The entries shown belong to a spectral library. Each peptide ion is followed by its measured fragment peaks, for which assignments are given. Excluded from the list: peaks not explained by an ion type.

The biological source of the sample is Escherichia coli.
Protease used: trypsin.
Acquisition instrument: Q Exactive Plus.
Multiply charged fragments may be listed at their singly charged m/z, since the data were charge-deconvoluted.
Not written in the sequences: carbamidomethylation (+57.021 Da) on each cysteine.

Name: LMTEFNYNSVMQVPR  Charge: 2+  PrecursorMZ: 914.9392
120.081		32 = immonium F
175.119		91 = y1
203.103		77 = int TE-28
213.087		13 = int TE-18
217.137		432 = a2
231.097		225 = int TE
233.095		31 = int MT
245.132		300 = b2
255.146		35 = y2-17
262.119		25 = int FN
272.172		994 = y2
277.119		12 = int EF
328.169		80 = b3-18
344.129		38 = int MTE-18
346.178		155 = b3
362.137		13 = int MTE
371.240		350 = y3
378.167		106 = int TEF
391.161		24 = int EFN
447.228		23 = a4
457.211		55 = b4-18
475.225		61 = b4
499.298		193 = y4
509.203		21 = int MTEF
604.285		27 = b5-18
630.339		517 = y5
719.307		34 = b6-17
729.409		232 = y6
736.330		26 = b6
816.439		446 = y7
881.389		23 = b7-18
882.374		27 = b7-17
899.392		50 = b7
905.926		85 = prec-18(2+)
930.484		865 = y8
1076.507		22 = y9-17
1093.545		694 = y9
1190.549		42 = y10-17
1207.588		1000 = y10
1337.634		17 = y11-17
1354.653		768 = y11
1483.705		182 = y12
1584.741		346 = y13
1828.872		51 = prec
Assignment confidence: 99%

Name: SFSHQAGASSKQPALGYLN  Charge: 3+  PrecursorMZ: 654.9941
110.071		35 = immonium H
116.034		18 = y1-17
120.081		16 = immonium F
133.061		1000 = y1
136.076		662 = immonium Y
141.102		29 = int PA-28
169.097		115 = int PA
193.097		67 = int GY-28
207.113		34 = a2
221.092		55 = int GY
226.118		21 = int QP
229.118		109 = y2-17
235.107		20 = b2
246.144		353 = y2
249.159		42 = int YL-28
277.154		22 = int YL
282.181		92 = int PAL
334.176		101 = int LGY
339.201		15 = int PALG
409.204		15 = y3
431.204		14 = a4
441.188		20 = b4-18
447.256		21 = int LGYL
459.197		56 = b4
466.231		22 = y4
502.264		58 = int PALGY
587.258		178 = b5
599.783		43 = b12-18(2+)
615.353		17 = int PALGYL
640.293		12 = b6-18
657.320		13 = b13(2+)
658.294		137 = b6
683.827		13 = b14-18(2+)
715.319		76 = b7
747.391		55 = y7
786.350		207 = b8
855.377		26 = b9-18
873.385		98 = b9
907.443		14 = b18-17(2+)
942.402		38 = b10-18
960.413		50 = b10
1088.500		42 = b11
1198.549		38 = b12-18
1216.565		131 = b12
1384.658		167 = b14
1469.749		18 = a15
1479.716		26 = b15-18
1497.741		261 = b15
1536.749		119 = b16-18
1554.763		957 = b16
1689.837		320 = a17
1699.811		167 = b17-18
1717.828		980 = b17
1830.920		170 = b18
Assignment confidence: 99%